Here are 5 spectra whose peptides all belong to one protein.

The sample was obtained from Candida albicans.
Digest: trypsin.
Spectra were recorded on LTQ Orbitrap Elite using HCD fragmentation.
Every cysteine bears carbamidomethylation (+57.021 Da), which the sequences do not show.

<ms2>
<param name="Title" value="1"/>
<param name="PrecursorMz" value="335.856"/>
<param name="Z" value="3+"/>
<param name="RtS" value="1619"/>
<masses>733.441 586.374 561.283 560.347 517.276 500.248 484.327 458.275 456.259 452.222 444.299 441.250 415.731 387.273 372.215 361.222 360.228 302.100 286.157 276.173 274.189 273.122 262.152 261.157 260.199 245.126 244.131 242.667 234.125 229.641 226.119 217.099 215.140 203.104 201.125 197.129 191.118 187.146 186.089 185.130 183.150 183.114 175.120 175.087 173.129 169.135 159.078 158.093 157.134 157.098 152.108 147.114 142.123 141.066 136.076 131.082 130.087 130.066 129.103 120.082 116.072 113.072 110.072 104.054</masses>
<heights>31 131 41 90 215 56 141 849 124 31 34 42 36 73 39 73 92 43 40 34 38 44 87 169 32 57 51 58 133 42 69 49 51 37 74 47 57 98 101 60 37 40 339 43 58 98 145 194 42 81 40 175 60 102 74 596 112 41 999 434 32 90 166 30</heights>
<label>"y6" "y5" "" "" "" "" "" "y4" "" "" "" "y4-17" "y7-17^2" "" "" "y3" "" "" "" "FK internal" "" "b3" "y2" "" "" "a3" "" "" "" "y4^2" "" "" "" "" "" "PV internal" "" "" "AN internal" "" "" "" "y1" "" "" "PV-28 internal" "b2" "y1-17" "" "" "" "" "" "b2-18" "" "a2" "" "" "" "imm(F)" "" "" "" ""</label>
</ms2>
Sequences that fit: {"SANFKPVSR": "very strong"}

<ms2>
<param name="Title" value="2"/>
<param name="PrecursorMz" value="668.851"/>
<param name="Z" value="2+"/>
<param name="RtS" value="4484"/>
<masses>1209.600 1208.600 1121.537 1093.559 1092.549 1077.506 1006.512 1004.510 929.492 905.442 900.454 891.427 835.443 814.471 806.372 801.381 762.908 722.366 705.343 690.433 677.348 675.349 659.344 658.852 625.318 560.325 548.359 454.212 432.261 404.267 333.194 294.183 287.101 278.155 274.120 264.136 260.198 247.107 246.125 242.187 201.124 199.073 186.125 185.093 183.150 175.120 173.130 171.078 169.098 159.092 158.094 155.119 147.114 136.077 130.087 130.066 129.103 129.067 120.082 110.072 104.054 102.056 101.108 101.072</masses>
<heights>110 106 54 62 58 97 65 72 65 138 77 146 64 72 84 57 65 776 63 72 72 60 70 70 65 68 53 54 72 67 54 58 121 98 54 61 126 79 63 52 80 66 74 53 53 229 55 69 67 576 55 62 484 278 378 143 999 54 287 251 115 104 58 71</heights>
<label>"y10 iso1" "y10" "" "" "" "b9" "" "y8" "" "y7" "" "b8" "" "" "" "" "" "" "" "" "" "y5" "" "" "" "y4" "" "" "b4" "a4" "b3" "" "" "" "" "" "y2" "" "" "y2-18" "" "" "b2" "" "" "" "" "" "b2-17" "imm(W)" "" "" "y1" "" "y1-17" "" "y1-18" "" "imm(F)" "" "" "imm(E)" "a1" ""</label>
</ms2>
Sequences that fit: {"KGFVTEDNWLK": "very strong"}

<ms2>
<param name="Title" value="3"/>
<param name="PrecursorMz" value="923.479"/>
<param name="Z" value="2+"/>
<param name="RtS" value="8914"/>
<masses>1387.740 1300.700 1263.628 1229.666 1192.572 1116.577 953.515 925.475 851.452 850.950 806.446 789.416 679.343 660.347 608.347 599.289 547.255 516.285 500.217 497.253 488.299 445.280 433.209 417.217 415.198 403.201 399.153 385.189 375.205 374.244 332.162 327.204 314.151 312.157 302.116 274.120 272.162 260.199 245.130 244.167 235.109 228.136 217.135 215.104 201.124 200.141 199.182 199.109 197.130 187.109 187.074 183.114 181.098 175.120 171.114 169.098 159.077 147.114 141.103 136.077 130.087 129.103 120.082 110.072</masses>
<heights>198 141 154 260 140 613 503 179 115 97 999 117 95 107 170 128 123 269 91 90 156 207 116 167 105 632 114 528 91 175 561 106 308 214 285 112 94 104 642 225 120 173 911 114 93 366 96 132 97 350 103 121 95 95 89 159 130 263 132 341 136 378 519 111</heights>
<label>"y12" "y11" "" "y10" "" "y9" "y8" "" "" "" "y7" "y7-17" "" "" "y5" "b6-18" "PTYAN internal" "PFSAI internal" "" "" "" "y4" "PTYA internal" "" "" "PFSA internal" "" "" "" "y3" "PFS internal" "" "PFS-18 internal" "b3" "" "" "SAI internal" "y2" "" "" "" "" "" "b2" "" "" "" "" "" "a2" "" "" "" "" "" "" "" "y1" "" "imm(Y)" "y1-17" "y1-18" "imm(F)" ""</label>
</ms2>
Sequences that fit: {"DVPFSAIYFPTYANLK": "very strong"}

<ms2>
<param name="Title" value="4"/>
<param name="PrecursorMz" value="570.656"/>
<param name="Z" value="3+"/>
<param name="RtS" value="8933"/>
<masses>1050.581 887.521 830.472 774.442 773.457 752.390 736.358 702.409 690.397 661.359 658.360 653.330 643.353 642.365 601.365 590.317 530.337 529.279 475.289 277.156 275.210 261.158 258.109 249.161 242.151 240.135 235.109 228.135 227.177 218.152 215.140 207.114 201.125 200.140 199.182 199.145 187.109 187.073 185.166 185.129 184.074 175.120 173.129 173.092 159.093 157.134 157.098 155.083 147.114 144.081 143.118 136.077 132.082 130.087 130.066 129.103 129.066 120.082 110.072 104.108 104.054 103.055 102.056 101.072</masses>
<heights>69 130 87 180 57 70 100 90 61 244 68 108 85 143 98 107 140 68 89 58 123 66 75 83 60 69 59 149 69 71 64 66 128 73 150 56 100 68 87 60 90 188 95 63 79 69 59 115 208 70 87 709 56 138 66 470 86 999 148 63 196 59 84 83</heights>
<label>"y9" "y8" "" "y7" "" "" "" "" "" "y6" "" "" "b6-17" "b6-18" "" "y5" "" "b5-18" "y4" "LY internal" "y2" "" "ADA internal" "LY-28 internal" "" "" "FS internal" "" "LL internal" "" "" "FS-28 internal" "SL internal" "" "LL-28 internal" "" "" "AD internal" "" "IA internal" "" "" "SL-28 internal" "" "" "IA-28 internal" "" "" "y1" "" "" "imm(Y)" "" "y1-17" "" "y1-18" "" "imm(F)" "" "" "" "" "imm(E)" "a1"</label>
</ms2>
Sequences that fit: {"QAFSLLYLIADAEKK": "very strong"}

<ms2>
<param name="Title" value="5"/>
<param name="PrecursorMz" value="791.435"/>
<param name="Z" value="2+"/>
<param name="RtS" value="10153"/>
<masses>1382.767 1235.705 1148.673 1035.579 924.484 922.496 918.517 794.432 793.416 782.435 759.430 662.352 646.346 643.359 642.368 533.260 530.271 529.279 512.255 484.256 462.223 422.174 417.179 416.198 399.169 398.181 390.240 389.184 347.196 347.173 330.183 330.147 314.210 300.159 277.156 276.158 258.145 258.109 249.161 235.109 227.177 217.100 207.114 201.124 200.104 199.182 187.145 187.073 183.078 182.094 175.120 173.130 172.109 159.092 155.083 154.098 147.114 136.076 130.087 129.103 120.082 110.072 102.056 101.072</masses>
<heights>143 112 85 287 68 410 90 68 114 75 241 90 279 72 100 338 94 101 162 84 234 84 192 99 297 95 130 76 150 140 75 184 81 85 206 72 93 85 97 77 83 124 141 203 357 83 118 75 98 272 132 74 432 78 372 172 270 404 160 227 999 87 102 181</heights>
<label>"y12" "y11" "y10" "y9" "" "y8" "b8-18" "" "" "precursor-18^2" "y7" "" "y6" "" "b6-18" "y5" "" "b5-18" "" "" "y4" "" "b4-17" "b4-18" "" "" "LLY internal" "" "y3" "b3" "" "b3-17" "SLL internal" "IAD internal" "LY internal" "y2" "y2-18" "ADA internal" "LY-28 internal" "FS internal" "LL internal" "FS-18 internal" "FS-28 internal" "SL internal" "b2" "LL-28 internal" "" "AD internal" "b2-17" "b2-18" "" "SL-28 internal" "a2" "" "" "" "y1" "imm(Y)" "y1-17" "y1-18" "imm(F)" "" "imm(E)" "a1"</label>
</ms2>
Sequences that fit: {"QAFSLLYLIADAEK": "very strong"}

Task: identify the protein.
Mitochondrial aspartate-glutamate transporter AGC1 (AGC1, Q5AL11).

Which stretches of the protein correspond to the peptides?
QAFSLLYLIADAEK (47-60), QAFSLLYLIADAEKK (47-61), KGFVTEDNWLK (61-71), SANFKPVSR (264-272), DVPFSAIYFPTYANLK (505-520).

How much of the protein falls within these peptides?
7% of the protein: 50 of 731 residues.